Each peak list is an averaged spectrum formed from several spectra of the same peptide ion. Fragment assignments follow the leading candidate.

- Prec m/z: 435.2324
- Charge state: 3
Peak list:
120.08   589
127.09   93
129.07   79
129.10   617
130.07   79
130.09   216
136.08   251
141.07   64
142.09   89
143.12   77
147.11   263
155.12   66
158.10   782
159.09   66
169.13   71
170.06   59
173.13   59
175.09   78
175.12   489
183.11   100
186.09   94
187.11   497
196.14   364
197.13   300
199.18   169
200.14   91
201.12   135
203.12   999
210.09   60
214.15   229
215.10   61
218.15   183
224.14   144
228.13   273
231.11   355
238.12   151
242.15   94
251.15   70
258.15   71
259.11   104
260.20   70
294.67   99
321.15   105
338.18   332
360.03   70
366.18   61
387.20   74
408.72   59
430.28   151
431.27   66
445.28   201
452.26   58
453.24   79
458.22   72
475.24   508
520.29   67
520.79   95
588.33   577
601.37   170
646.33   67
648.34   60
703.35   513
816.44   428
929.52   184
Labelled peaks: y(1) +R 175.12, y(2) +Y 338.18, y(3) +H 475.24, y(3) 2+ 238.12, y(4) +I 588.33, y(4) 2+ 294.67, y(5) +D 703.35, y(6) +L 816.44, y(6) 2+ 408.72, y(7) +L 929.52, y(2)-NH3 321.15, y(3)-NH3 458.22, y(8)-H2O 2+ 520.29, b(2)-CH4SO 183.11, DIH internal 366.18, Y immonium 136.08
Candidate: M(+15.99)VQLLDIHYR
Confidence: near certain, 99%
Competing matches: none
Modifications: oxidation on M1; Chemical formula: C58H94N16O16S; Intensity explained: 31%; Backbone bonds with an ion: 7 of 9; Protein: Methylated-DNA--protein-cysteine methyltransferase (ogt, P0AFH0); Position in protein: 38-47; Protein's organism: Escherichia coli

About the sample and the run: Source species: Escherichia coli. The fragmentation method was HCD.